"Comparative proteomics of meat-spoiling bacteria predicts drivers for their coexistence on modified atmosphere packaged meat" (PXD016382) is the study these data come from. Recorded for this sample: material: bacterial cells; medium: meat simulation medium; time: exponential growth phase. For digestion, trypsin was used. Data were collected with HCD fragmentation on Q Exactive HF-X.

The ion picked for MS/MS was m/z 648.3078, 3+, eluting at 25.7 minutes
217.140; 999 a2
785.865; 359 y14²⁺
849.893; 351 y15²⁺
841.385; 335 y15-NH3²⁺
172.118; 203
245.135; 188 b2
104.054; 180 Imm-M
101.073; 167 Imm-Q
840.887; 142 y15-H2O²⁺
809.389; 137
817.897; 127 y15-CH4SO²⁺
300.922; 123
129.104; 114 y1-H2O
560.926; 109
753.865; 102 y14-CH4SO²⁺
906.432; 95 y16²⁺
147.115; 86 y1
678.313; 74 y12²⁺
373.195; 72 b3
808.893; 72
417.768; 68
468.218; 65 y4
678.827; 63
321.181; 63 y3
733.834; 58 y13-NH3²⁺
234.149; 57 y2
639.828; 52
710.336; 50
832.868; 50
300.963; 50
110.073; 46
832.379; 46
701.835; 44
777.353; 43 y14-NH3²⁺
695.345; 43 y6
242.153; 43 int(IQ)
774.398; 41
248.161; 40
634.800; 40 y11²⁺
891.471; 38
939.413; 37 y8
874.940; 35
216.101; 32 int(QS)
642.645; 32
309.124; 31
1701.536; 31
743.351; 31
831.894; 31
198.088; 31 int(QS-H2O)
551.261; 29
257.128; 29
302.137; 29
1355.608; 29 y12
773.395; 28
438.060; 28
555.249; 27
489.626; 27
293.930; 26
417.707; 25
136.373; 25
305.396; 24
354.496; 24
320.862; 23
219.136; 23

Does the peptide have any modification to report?
Yes. Modification(s): oxidation on M14.

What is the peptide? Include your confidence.
MIQSQSSNKEDNLM[+15.9949]SSK
Confidence in the match: 99%
Lower-ranked matches: none

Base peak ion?
The peak at m/z 217.140 is assigned to a2, which represents the first 2 residues (MI), charge 1+, minus CO.

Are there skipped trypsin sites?
Missed cleavage count: 1; located after K9.

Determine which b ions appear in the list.
b2 and b3.

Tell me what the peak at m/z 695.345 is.
Identity of m/z 695.345: y6 - the last 6 residues (NLMSSK), charge 1+.